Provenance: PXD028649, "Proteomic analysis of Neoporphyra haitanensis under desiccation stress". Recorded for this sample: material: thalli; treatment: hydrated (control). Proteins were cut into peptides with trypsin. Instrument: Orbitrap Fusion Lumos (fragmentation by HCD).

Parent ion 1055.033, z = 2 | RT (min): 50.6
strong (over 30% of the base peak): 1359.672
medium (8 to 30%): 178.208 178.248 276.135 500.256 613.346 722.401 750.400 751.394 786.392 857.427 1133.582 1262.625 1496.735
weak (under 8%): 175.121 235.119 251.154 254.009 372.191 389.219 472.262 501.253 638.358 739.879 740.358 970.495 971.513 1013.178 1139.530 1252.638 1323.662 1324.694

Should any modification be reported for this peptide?
Yes. Present: cyclisation to pyroglutamate on the N-terminus.

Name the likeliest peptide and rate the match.
[-17.0265]-QIFQLHPEYIAPGGNAAGSR
Posterior probability: 99%

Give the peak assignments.
y1 at 175.12, y9 at 786.39, y10 at 857.43, y11 at 970.50, y12 at 1133.58, y13 at 1262.63, y14 at 1359.67, y15 at 1496.74, b3 at 372.19, b4 at 500.26, b5 at 613.35, b6 at 750.40, b10 at 1252.64, b11 at 1323.66, y15-H2O++ at 739.88, y15-NH3++ at 740.36, a4 at 472.26, a6 at 722.40, int(HP) at 235.12, int(LH) at 251.15, int(FQ) at 276.14, int(IFQ) at 389.22

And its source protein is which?
Allophycocyanin alpha-B chain (apcD, Q1XDU2, Pyropia yezoensis), residues 57 to 76 (not unique: other genes encoding it, 1).

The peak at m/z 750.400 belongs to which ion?
The peak at m/z 750.400 comes from b6, that is, the first 6 residues (QIFQLH), charge 1+.

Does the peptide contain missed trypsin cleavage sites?
None were missed.

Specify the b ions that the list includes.
b3, b4, b5, b6, b10 and b11.